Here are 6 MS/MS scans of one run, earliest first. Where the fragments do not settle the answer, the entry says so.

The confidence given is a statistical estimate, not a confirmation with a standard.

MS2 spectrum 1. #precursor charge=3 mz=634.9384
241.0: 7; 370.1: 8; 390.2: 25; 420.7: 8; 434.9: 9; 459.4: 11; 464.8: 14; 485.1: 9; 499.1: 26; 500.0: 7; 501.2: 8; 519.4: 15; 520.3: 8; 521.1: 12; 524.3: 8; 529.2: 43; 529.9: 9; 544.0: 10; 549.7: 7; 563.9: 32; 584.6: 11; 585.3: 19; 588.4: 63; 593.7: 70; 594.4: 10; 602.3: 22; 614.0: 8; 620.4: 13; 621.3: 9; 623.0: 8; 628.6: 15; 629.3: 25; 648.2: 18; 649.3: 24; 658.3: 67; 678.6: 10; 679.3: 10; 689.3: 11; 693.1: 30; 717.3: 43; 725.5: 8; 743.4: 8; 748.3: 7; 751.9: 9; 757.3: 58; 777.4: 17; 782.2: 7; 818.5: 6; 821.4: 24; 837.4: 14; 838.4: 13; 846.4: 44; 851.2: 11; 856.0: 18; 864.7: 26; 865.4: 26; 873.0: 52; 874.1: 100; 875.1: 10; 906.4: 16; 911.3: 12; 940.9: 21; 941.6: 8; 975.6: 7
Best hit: (+229.16)-AGTEEEEEEEEQSR + a sodium ion in place of a proton (+21.982 Da) (site open), probability 0.90
Interpreted peaks:
241.0: 7 = unknown; 370.1: 8 = unknown; 390.2: 25 = y3; 420.7: 8 = unknown; 434.9: 9 = unknown; 459.4: 11 = b3; 464.8: 14 = unknown; 485.1: 9 = unknown; 499.1: 26 = unknown; 500.0: 7 = unknown; 501.2: 8 = y4-H2O; 519.4: 15 = unknown; 520.3: 8 = unknown; 521.1: 12 = unknown; 524.3: 8 = unknown; 529.2: 43 = y8²⁺; 529.9: 9 = unknown; 544.0: 10 = unknown; 549.7: 7 = unknown; 563.9: 32 = b8²⁺; 584.6: 11 = unknown; 585.3: 19 = unknown; 588.4: 63 = b4; 593.7: 70 = y9²⁺; 594.4: 10 = unknown; 602.3: 22 = unknown; 614.0: 8 = unknown; 620.4: 13 = unknown; 621.3: 9 = unknown; 623.0: 8 = unknown; 628.6: 15 = unknown; 629.3: 25 = unknown; 648.2: 18 = y5; 649.3: 24 = unknown; 658.3: 67 = y10²⁺; 678.6: 10 = unknown; 679.3: 10 = unknown; 689.3: 11 = a5; 693.1: 30 = b10²⁺; 717.3: 43 = b5; 725.5: 8 = unknown; 743.4: 8 = unknown; 748.3: 7 = b11-H2O²⁺; 751.9: 9 = unknown; 757.3: 58 = b11²⁺; 777.4: 17 = y6; 782.2: 7 = unknown; 818.5: 6 = a6; 821.4: 24 = b12²⁺; 837.4: 14 = unknown; 838.4: 13 = unknown; 846.4: 44 = b6; 851.2: 11 = unknown; 856.0: 18 = b13-H2O²⁺; 864.7: 26 = unknown; 865.4: 26 = unknown; 873.0: 52 = unknown; 874.1: 100 = unknown; 875.1: 10 = unknown; 906.4: 16 = y7; 911.3: 12 = unknown; 940.9: 21 = unknown; 941.6: 8 = unknown; 975.6: 7 = unknown

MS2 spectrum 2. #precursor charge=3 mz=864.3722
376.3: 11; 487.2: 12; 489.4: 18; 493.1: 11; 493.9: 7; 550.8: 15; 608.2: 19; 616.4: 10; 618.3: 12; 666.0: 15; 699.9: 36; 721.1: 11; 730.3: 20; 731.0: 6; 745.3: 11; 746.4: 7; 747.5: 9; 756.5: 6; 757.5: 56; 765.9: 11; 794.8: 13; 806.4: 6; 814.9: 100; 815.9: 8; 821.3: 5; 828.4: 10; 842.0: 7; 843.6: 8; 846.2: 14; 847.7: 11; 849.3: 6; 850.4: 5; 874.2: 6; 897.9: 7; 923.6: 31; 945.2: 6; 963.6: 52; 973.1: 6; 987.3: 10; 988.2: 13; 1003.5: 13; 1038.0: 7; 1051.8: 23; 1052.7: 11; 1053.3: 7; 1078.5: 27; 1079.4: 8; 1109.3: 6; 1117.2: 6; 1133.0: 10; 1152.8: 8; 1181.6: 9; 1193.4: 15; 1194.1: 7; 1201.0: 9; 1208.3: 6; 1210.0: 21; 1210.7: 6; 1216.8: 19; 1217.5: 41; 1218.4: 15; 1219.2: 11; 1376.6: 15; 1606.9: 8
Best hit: not identified

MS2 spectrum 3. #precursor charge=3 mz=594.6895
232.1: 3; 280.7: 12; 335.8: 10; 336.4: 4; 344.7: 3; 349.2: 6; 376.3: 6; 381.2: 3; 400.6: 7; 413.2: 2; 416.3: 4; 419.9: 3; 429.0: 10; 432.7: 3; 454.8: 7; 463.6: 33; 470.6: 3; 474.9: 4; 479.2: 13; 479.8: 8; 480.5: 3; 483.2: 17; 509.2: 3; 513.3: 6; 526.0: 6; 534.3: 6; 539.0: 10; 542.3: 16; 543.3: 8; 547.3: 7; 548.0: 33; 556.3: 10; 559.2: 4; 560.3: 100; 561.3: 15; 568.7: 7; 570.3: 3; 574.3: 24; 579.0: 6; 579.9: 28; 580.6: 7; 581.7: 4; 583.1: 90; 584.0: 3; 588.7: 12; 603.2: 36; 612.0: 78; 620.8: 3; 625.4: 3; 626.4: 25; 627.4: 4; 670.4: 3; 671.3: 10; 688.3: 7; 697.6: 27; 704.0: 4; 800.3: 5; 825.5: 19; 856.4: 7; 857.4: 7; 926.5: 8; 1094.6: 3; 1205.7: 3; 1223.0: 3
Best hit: (+229.16)-VALIAQT(-18.01)GEQPSK(+229.16), probability 0.70; alternatively (+229.16)-VALIAQTGE(-18.01)QPSK(+229.16), probability 0.15; alternatively other, probability 0.15
Interpreted peaks under the best match:
232.1: 3 = y2²⁺; 280.7: 12 = y3²⁺; 335.8: 10 = unknown; 336.4: 4 = unknown; 344.7: 3 = y4²⁺; 349.2: 6 = unknown; 376.3: 6 = y1; 381.2: 3 = unknown; 400.6: 7 = unknown; 413.2: 2 = b6²⁺; 416.3: 4 = unknown; 419.9: 3 = unknown; 429.0: 10 = unknown; 432.7: 3 = unknown; 454.8: 7 = b7²⁺; 463.6: 33 = unknown; 470.6: 3 = unknown; 474.9: 4 = unknown; 479.2: 13 = y7²⁺; 479.8: 8 = unknown; 480.5: 3 = unknown; 483.2: 17 = b8²⁺; 509.2: 3 = unknown; 513.3: 6 = b3; 526.0: 6 = unknown; 534.3: 6 = y8-H2O²⁺; 539.0: 10 = b9-H2O²⁺; 542.3: 16 = y3-H2O; 543.3: 8 = unknown; 547.3: 7 = unknown; 548.0: 33 = b9²⁺; 556.3: 10 = unknown; 559.2: 4 = unknown; 560.3: 100 = y3; 561.3: 15 = y3 M+1; 568.7: 7 = unknown; 570.3: 3 = unknown; 574.3: 24 = unknown; 579.0: 6 = y9²⁺; 579.9: 28 = unknown; 580.6: 7 = unknown; 581.7: 4 = unknown; 583.1: 90 = unknown; 584.0: 3 = unknown; 588.7: 12 = prec-H2O³⁺; 603.2: 36 = unknown; 612.0: 78 = b10²⁺; 620.8: 3 = unknown; 625.4: 3 = unknown; 626.4: 25 = b4; 627.4: 4 = b4 M+1; 670.4: 3 = y4-H2O; 671.3: 10 = y4-NH3; 688.3: 7 = y4; 697.6: 27 = b5; 704.0: 4 = b12²⁺; 800.3: 5 = unknown; 825.5: 19 = b6; 856.4: 7 = unknown; 857.4: 7 = unknown; 926.5: 8 = unknown; 1094.6: 3 = b9; 1205.7: 3 = unknown; 1223.0: 3 = unknown

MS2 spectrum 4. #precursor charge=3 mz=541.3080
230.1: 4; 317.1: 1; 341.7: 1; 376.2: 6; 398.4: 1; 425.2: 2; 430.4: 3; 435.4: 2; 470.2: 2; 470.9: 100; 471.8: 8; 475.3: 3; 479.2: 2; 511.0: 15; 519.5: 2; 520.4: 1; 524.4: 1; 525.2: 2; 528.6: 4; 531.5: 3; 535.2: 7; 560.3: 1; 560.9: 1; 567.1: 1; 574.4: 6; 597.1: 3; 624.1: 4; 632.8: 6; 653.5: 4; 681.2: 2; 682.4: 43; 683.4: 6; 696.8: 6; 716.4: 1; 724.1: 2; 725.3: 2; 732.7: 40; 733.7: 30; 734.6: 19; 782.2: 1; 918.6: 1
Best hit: unknown

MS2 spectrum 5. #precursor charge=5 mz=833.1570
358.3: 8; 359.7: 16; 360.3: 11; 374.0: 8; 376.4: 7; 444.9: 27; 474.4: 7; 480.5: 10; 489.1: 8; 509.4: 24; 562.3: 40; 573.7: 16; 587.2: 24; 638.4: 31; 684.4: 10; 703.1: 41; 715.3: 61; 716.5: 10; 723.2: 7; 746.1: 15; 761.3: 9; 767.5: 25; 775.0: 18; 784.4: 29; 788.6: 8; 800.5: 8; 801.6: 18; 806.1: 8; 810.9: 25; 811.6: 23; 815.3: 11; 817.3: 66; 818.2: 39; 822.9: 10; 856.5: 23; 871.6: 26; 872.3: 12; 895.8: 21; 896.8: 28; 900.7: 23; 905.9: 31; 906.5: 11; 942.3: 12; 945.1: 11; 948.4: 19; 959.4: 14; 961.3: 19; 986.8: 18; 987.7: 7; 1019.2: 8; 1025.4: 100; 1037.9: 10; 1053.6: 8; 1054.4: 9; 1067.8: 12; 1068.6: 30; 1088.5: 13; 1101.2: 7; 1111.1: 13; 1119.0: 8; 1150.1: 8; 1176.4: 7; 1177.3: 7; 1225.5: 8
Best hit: (+229.16)-DEIQDEEDDDDYVDEGEEEEEEEEEGLRGEK(+229.16) isolated at M+1, probability 0.99
Share of listed intensity explained: 48% | Bonds covered: 16 of 30 | Order not shown by the fragments: D1-E2, D5-E6, D9-Y12, D14-E15, G16-E20, G26-L27, G29-E30
Interpreted peaks:
358.3: 8 = unknown; 359.7: 16 = y4²⁺; 360.3: 11 = unknown; 374.0: 8 = unknown; 376.4: 7 = y1; 444.9: 27 = y6²⁺; 474.4: 7 = b2; 480.5: 10 = unknown; 489.1: 8 = unknown; 509.4: 24 = y7²⁺; 562.3: 40 = y3; 573.7: 16 = unknown; 587.2: 24 = b3; 638.4: 31 = y9²⁺; 684.4: 10 = unknown; 703.1: 41 = y16³⁺ or y10²⁺; 715.3: 61 = b4; 716.5: 10 = b4 M+1; 723.2: 7 = unknown; 746.1: 15 = unknown; 761.3: 9 = unknown; 767.5: 25 = y11²⁺; 775.0: 18 = unknown; 784.4: 29 = unknown; 788.6: 8 = unknown; 800.5: 8 = unknown; 801.6: 18 = unknown; 806.1: 8 = unknown; 810.9: 25 = unknown; 811.6: 23 = unknown; 815.3: 11 = unknown; 817.3: 66 = y19³⁺; 818.2: 39 = unknown; 822.9: 10 = unknown; 856.5: 23 = unknown; 871.6: 26 = unknown; 872.3: 12 = unknown; 895.8: 21 = unknown; 896.8: 28 = unknown; 900.7: 23 = unknown; 905.9: 31 = b13²⁺; 906.5: 11 = unknown; 942.3: 12 = unknown; 945.1: 11 = unknown; 948.4: 19 = unknown; 959.4: 14 = b6; 961.3: 19 = unknown; 986.8: 18 = y23³⁺; 987.7: 7 = unknown; 1019.2: 8 = unknown; 1025.4: 100 = y15²⁺ or y24³⁺; 1037.9: 10 = unknown; 1053.6: 8 = unknown; 1054.4: 9 = y16²⁺; 1067.8: 12 = unknown; 1068.6: 30 = unknown; 1088.5: 13 = b7; 1101.2: 7 = unknown; 1111.1: 13 = unknown; 1119.0: 8 = unknown; 1150.1: 8 = unknown; 1176.4: 7 = unknown; 1177.3: 7 = unknown; 1225.5: 8 = y19²⁺

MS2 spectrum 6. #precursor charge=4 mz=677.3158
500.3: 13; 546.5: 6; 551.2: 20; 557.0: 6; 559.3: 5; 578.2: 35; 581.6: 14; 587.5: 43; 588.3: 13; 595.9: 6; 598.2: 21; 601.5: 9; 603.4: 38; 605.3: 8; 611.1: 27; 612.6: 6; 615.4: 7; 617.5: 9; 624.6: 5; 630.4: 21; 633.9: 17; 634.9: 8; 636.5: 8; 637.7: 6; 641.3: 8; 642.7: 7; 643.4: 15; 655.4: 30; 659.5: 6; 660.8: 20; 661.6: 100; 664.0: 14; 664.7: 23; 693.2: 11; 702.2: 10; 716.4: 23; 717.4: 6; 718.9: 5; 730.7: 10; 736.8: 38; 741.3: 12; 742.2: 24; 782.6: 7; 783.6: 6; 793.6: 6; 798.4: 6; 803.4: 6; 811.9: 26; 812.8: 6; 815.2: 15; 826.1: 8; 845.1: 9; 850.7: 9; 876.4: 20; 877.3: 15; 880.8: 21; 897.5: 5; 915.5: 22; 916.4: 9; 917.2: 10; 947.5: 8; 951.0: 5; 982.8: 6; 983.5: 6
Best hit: (+229.16)-VVMALGDYM(+15.99)GASC(+57.02)HAC(+57.02)IGGTNVR, carrying a sodium ion in place of a proton (+21.982 Da) at an undetermined site, probability 0.90
Interpreted peaks:
500.3: 13 = unknown; 546.5: 6 = unknown; 551.2: 20 = unknown; 557.0: 6 = unknown; 559.3: 5 = b3; 578.2: 35 = unknown; 581.6: 14 = unknown; 587.5: 43 = unknown; 588.3: 13 = unknown; 595.9: 6 = unknown; 598.2: 21 = unknown; 601.5: 9 = unknown; 603.4: 38 = y6; 605.3: 8 = unknown; 611.1: 27 = unknown; 612.6: 6 = unknown; 615.4: 7 = unknown; 617.5: 9 = unknown; 624.6: 5 = unknown; 630.4: 21 = b4; 633.9: 17 = unknown; 634.9: 8 = unknown; 636.5: 8 = unknown; 637.7: 6 = unknown; 641.3: 8 = unknown; 642.7: 7 = unknown; 643.4: 15 = unknown; 655.4: 30 = y18³⁺; 659.5: 6 = unknown; 660.8: 20 = unknown; 661.6: 100 = unknown; 664.0: 14 = unknown; 664.7: 23 = unknown; 693.2: 11 = unknown; 702.2: 10 = unknown; 716.4: 23 = y7; 717.4: 6 = y7 M+1; 718.9: 5 = unknown; 730.7: 10 = unknown; 736.8: 38 = unknown; 741.3: 12 = unknown; 742.2: 24 = unknown; 782.6: 7 = unknown; 783.6: 6 = unknown; 793.6: 6 = unknown; 798.4: 6 = unknown; 803.4: 6 = unknown; 811.9: 26 = b13²⁺; 812.8: 6 = unknown; 815.2: 15 = unknown; 826.1: 8 = unknown; 845.1: 9 = unknown; 850.7: 9 = unknown; 876.4: 20 = y8; 877.3: 15 = unknown; 880.8: 21 = unknown; 897.5: 5 = unknown; 915.5: 22 = unknown; 916.4: 9 = unknown; 917.2: 10 = unknown; 947.5: 8 = y9; 951.0: 5 = unknown; 982.8: 6 = unknown; 983.5: 6 = unknown

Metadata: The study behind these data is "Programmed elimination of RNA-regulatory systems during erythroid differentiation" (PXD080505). Organisms in this study: Homo sapiens and Mus musculus. Recorded for this sample: material: sorted blood reticulocytes; method: TMT multiplexed, SPS-MS3 with FAIMS; fraction: BPRP fraction 01. Digestion: trypsin. Fragmentation by CID. The fragment scans are low resolution (about ±0.5 m/z).